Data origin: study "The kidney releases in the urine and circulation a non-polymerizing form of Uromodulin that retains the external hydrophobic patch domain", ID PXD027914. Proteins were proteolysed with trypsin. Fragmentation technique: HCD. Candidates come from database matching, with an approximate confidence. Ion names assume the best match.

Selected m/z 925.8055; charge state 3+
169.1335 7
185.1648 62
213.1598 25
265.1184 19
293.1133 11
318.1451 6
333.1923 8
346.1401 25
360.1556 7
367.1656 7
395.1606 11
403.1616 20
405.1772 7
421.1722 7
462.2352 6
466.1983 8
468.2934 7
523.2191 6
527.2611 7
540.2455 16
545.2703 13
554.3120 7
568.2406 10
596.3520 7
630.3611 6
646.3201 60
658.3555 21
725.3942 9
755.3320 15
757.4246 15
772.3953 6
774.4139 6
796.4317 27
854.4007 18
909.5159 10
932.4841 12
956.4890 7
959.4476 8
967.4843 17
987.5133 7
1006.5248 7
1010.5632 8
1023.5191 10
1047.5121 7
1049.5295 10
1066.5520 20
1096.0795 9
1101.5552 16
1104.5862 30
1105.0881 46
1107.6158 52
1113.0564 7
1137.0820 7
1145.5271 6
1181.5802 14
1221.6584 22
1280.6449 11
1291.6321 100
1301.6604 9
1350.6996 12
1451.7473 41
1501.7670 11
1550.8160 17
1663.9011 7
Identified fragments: 1107.6158 -> y10; 1105.0881 -> y21(2+)+i; 1451.7473 -> y13; 1104.5862 -> y21(2+); 796.4317 -> y7; 346.1401 -> b3-H2O; 1221.6584 -> y11; 403.1616 -> b4-H2O; 265.1184 -> a2; 1550.8160 -> y14; 540.2455 -> a5; 545.2703 -> PVGGSF internal; 1350.6996 -> y12; 293.1133 -> b2; 568.2406 -> b5; 909.5159 -> y8; 725.3942 -> y6; 1096.0795 -> y21-NH3(2+); 1010.5632 -> y9; 468.2934 -> y4; 554.3120 -> y10(2+); 421.1722 -> b4; 1006.5248 -> y19(2+); 596.3520 -> y5; 1663.9011 -> y15
Peptide candidates:
1. EYAGFPVGGSFLVTENPTIAEQHLAK - tentative
2. EYAGFPVGGSFLVTENPTLAEQHLAK - tentative
I/L variants: identical fragment masses.